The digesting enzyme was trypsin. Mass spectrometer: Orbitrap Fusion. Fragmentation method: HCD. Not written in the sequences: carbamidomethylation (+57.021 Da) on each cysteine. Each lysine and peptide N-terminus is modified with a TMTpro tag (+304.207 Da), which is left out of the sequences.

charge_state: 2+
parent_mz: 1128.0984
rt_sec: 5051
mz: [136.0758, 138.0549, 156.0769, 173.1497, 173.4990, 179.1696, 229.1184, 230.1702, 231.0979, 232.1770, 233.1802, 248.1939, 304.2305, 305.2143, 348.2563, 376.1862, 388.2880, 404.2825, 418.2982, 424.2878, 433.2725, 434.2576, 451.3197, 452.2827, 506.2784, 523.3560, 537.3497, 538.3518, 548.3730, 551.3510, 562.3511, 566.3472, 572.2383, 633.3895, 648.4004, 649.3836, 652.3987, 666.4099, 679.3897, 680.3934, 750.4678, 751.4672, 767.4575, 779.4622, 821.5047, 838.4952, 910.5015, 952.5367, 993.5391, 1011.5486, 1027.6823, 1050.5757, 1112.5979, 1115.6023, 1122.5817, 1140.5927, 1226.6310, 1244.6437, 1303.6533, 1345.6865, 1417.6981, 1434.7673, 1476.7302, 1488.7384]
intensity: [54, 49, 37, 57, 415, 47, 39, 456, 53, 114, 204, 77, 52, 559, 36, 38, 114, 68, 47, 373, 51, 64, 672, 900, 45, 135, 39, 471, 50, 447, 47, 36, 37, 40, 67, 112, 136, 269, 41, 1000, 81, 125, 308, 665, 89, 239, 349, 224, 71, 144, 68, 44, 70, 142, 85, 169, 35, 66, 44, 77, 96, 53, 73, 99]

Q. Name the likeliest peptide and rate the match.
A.
* FVEVMTEYNATQSK (near certain)

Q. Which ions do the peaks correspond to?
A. 136.0758 is imm Y, 229.1184 is internal-VE, 231.0979 is internal-TE, 305.2143 is tag ion, 424.2878 is a1, 451.3197 is y1, 452.2827 is b1, 523.3560 is a2, 538.3518 is y2, 551.3510 is b2, 648.4004 is y3-H2O, 649.3836 is y3-NH3, 652.3987 is a3, 666.4099 is y3, 680.3934 is b3, 751.4672 is a4, 767.4575 is y4, 779.4622 is b4, 838.4952 is y5, 910.5015 is b5, 952.5367 is y6, 993.5391 is b6-H2O, 1011.5486 is b6, 1112.5979 is a7, 1115.6023 is y7, 1122.5817 is b7-H2O, 1140.5927 is b7, 1226.6310 is y8-H2O, 1244.6437 is y8, 1303.6533 is b8, 1345.6865 is y9, 1417.6981 is b9, 1476.7302 is y10, 1488.7384 is b10